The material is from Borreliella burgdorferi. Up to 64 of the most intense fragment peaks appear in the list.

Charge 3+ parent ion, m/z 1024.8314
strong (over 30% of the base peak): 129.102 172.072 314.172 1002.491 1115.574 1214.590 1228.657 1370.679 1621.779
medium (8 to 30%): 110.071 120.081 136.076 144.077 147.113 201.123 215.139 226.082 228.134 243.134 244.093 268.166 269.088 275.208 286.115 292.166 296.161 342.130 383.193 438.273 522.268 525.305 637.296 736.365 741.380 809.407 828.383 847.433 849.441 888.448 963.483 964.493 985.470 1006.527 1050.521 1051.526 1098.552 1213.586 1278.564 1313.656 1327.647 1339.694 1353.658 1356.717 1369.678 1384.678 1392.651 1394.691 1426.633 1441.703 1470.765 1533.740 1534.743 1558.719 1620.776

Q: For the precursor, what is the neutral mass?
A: A neutral mass of 3071.472 Da follows from (m/z − 1.00728) × 3.

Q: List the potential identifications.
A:
* [Acetyl]-QNPW[Oxidation]IYLNEEEKNQILNFSESYKK	high

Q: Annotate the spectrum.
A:
147.11: y1
275.21: y2
438.27: y3
525.31: y4
741.38: y6
888.45: y7
1002.49: y8
1115.57: y9
1228.66: y10
1356.72: y11
1470.77: y12
1050.52: y17(2+)
1394.69: y22(2+)
129.10: y1-18
985.47: y8-17
1098.55: y9-17
1339.69: y11-17
120.08: imm F
136.08: imm Y